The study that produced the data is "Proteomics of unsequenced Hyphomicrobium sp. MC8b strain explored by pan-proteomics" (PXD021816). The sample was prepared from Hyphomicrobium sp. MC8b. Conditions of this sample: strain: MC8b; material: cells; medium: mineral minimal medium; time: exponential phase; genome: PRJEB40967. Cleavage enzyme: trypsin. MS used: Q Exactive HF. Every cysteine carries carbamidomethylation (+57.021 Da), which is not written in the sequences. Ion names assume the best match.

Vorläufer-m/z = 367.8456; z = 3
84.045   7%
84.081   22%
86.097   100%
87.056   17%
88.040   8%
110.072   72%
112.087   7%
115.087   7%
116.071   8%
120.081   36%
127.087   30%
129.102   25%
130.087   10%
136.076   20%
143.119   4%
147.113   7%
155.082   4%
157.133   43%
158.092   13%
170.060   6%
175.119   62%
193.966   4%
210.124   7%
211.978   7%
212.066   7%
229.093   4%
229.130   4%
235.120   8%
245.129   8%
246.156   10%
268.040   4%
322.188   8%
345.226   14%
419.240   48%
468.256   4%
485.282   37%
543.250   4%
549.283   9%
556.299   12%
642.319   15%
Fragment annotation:
  175.119 y(1)
  322.188 y(2)
  419.240 y(3)
  210.124 y(3)^2
  556.299 y(4)
  155.082 b(2)
  158.092 y(1)-NH3
  127.087 a(2)
  229.093 NN internal
  235.120 HP internal
  245.129 PF internal
  87.056 immonium N
  110.072 immonium H
  112.087 immonium R-NH3
  120.081 immonium F
  136.076 immonium Y
Rank 1: GPNNYHPFR (prob. 99%)
Explained intensity: 49%
Bond coverage: 5 of 8
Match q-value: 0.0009
From protein: Penicillin-binding protein 1A (HYPDE_27708, N0B9L1)